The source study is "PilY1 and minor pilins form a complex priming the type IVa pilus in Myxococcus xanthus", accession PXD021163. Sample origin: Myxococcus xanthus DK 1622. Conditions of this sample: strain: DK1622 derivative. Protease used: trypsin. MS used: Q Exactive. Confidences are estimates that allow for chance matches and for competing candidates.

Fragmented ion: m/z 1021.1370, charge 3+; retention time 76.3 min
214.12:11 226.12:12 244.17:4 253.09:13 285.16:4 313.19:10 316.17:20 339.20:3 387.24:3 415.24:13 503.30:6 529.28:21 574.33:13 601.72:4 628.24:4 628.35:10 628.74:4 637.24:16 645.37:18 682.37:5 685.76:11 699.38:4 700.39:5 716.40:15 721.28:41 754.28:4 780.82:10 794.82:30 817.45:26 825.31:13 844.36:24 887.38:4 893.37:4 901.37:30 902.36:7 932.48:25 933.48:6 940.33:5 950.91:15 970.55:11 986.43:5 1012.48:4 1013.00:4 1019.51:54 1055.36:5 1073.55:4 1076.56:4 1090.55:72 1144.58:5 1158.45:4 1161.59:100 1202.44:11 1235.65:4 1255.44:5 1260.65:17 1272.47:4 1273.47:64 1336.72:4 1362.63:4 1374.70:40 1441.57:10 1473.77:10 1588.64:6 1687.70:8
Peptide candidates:
1) DHGFC(cam)HAN(deam)DFAPAFVNVAASDTAAANTIR, 0.98
Modifications: carbamidomethylation on C5 and deamidation on N8
Theoretical neutral mass: 3060.3784 Da
Precursor error: +3.5 ppm
Explained intensity: 87%
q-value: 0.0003
Order taken from the database: D1-H2, G3-H6, N26-R29
Annotated peaks: 1161.59 = y12; 1090.55 = y11; 1273.47 = b11; 1019.51 = y10; 721.28 = b13++; 1374.70 = y14; 901.37 = b16++; 794.82 = b14++; 817.45 = y8; 932.48 = y9; 844.36 = b15++; 529.28 = int(PAFVN); 316.17 = int(FAP); 645.37 = y6; 1260.65 = y13; 637.24 = b11++; 716.40 = y7; 950.91 = b17++; 825.31 = b7; 253.09 = b2; 574.33 = y5; 415.24 = int(PAFV); 214.12 = int(VN); 1202.44 = b10; 685.76 = b12++; 1441.57 = b13; 628.35 = y6-NH3; 1473.77 = y15; 313.19 = int(VNV); 1687.70 = b15; 1588.64 = b14; 503.30 = y4; 1055.36 = b9; 986.43 = b18++; 940.33 = b8; 1255.44 = b11-H2O; 754.28 = b6; 285.16 = int(NVA); 699.38 = y7-NH3; 601.72 = b10++